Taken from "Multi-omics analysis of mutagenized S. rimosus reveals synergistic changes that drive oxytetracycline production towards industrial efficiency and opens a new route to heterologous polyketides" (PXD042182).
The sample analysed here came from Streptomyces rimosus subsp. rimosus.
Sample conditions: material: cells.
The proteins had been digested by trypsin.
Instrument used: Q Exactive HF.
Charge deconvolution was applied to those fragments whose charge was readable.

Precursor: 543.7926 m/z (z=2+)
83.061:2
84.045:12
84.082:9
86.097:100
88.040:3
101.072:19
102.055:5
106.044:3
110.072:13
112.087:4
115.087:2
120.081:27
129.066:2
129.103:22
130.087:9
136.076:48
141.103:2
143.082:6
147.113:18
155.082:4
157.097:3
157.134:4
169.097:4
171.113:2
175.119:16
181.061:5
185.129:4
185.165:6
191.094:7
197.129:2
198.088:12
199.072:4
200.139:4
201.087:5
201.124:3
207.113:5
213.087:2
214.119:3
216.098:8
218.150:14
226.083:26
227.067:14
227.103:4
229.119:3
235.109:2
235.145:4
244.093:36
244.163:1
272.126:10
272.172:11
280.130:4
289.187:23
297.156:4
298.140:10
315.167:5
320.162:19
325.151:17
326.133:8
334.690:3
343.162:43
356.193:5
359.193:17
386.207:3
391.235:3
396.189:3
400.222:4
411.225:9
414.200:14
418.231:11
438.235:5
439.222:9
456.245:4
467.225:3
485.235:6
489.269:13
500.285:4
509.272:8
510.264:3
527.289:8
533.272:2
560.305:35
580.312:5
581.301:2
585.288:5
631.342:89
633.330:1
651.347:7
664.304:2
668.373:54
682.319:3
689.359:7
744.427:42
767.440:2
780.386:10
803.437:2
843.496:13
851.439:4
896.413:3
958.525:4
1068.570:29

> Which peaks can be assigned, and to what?
84.045 = E-H2O immonium | 84.082 = K-NH3 immonium | 86.097 = L/I immonium | 88.040 = D immonium | 101.072 = a1 | 102.055 = E immonium | 115.087 = int(AA-CO) | 129.103 = y1-H2O | 130.087 = y1-NH3 | 143.082 = int(AA) | 147.113 = y1 | 157.134 = int(IA-CO) | 185.129 = int(IA) | 200.139 = y2-H2O | 201.087 = int(AE) | 201.124 = y2-NH3 | 214.119 = int(AAA) | 216.098 = a2 | 218.150 = y2 | 226.083 = b2-H2O | 227.067 = b2-NH3 | 244.093 = b2 | 272.126 = int(AAE) | 289.187 = y3 | 315.167 = a3 | 325.151 = b3-H2O | 326.133 = b3-NH3 | 343.162 = b3 | 400.222 = y4-H2O | 418.231 = y4 | 438.235 = b4-H2O | 439.222 = b4-NH3 | 456.245 = b4 | 489.269 = y5 | 509.272 = b5-H2O | 527.289 = b5 | 560.305 = y6 | 580.312 = b6-H2O | 631.342 = y7 | 651.347 = b7-H2O | 744.427 = y8 | 780.386 = b8-H2O | 843.496 = y9 | 958.525 = y10

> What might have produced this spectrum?
1) QDVIAAAEAAK	0.99

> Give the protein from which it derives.
Dihydrolipoamide acetyltransferase component of pyruvate dehydrogenase complex (dlaT, A0ABY3Z7Y8), residues 335 to 345.

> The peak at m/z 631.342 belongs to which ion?
The ion at m/z 631.342 is y7, corresponding to the last 7 residues (AAAEAAK), charge 1+.